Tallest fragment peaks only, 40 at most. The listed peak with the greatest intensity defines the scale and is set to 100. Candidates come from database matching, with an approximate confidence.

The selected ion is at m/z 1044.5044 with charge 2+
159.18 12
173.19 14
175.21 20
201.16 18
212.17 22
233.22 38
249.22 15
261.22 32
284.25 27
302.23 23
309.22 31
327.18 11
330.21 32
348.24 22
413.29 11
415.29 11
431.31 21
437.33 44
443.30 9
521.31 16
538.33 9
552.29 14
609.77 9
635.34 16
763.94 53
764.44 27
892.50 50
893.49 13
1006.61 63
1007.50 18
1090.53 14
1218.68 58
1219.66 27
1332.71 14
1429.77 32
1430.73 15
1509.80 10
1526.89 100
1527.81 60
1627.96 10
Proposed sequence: FLSLTPPNPDNPNEDYVR
Confidence in the match: confident
Formula: C93H138N24O31 | Bond coverage: 12 of 17 | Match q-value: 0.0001 | From protein: Eukaryotic translation initiation factor 3 subunit L (552056, A0A7M7R857)
Fragment annotation:
159.18 12 unassigned
173.19 14 unassigned
175.21 20 y1
201.16 18 unassigned
212.17 22 unassigned
233.22 38 a2
249.22 15 unassigned
261.22 32 b2
284.25 27 unassigned
302.23 23 unassigned
309.22 31 unassigned
327.18 11 unassigned
330.21 32 b3-H2O
348.24 22 b3
413.29 11 unassigned
415.29 11 unassigned
431.31 21 unassigned
437.33 44 y3
443.30 9 b4-H2O
521.31 16 unassigned
538.33 9 unassigned
552.29 14 y4
609.77 9 y10++
635.34 16 unassigned
763.94 53 y13++
764.44 27 unassigned
892.50 50 y7
893.49 13 y7 13C
1006.61 63 y8
1007.50 18 y8 13C
1090.53 14 unassigned
1218.68 58 y10
1219.66 27 y10 13C
1332.71 14 y11
1429.77 32 y12
1430.73 15 y12 13C
1509.80 10 y13-NH3
1526.89 100 y13
1527.81 60 y13 13C
1627.96 10 y14

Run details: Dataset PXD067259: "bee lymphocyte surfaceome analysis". The analysed material came from Apis mellifera. Sample conditions: material: hemocytes; extract: cell-surface tryptic shaving peptides. The digestion used trypsin. Instrument: Orbitrap Exploris 240 (fragmentation by HCD). Fragments were measured at unit resolution, so match them within 0.5 m/z.